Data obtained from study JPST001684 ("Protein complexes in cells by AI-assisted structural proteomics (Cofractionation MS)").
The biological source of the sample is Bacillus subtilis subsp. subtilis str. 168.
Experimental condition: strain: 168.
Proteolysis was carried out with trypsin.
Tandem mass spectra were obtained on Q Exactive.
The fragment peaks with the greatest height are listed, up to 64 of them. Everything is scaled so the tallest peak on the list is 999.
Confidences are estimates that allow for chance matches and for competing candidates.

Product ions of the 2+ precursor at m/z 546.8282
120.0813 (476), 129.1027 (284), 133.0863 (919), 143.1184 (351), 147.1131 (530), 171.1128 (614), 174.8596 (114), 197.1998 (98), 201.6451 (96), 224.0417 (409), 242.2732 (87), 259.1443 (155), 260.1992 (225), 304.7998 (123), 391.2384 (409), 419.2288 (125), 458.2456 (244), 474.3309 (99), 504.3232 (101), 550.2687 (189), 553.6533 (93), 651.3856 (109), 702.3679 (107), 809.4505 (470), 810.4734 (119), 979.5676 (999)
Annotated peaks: 120.0813 [imm F], 129.1027 [y1-H2O], 143.1184 [a2], 147.1131 [y1], 171.1128 [b2], 260.1992 [y2], 391.2384 [y3], 419.2288 [LGTF internal], 504.3232 [y4], 651.3856 [y5], 979.5676 [y9]
Interpretation: IGLGTFIMIK
Conf.: 0.99
Modified residues: none | Formula: C52H89N11O12S | Bond coverage: 7 of 9 | From protein: Signal transduction histidine-protein kinase/phosphatase DegS (degS, P13799) | Protein's organism: Bacillus subtilis | Residues whose order the peaks leave open: L3-T5